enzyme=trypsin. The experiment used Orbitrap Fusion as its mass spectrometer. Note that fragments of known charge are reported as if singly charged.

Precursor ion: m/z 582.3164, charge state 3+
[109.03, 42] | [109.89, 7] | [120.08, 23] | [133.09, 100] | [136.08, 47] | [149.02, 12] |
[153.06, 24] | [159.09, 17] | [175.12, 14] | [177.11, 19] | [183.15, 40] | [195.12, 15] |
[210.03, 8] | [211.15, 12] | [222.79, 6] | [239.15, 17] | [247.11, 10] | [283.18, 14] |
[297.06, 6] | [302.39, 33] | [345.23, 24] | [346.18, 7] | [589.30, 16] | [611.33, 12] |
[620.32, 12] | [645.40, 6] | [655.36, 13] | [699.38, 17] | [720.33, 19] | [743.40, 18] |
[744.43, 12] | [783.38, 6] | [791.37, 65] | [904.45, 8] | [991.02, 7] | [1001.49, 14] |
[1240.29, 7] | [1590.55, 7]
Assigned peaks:
175.12 y1 +R
345.23 y3 +GL
589.30 y5 +ED
720.33 y6 +M
791.37 y7 +A
904.45 y8 +I
1001.49 y9 +P
247.11 b2 +M[Oxidation]V
346.18 b3 +V
744.43 b7
Best hit: M[Oxidation]VVTLIAPIAMEDGLR
Certainty: 99%
Mods: oxidation on M1; Chemical formula: C76H133N19O23S2; Calculated monoisotopic mass: 1743.9263 Da; Mass error: +0.6 ppm; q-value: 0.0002; Precursor neutral mass: 1743.927 Da; Order not fixed by the main ion series: M1-V2, T4-A7, E12-D13, G14-L15